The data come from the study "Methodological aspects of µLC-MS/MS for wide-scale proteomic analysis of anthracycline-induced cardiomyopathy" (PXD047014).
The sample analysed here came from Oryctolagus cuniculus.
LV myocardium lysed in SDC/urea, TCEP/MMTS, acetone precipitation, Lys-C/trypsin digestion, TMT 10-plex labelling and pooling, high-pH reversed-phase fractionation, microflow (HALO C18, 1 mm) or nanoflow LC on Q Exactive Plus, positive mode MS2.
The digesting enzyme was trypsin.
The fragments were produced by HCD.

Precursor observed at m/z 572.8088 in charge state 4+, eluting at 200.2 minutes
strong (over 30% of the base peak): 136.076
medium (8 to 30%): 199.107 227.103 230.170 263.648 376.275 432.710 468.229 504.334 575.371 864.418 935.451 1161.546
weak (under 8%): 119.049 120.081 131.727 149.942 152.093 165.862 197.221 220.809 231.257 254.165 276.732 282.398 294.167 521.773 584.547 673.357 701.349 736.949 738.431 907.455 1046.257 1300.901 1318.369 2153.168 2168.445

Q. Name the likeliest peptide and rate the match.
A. RHPYFYAPELLYYAQK[+229.1629] - 0.99

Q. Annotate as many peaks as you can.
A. 376.275 is y1 +K[+229.1629] | 504.334 is y2 +Q | 575.371 is y3 +A | 738.431 is y4 +Y | 294.167 is b2 +RH | 701.349 is b5 +PYF | 864.418 is b6 +Y | 432.710 is b6 2+ | 935.451 is b7 +A | 468.229 is b7 2+ | 1161.546 is b9 +PE | 673.357 is a5 | 907.455 is a7 | 199.107 is int PE-CO | 227.103 is int PE | 120.081 is Imm-F | 136.076 is Imm-Y | 230.170 is intact tag

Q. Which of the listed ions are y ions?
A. y1, y2, y3 and y4.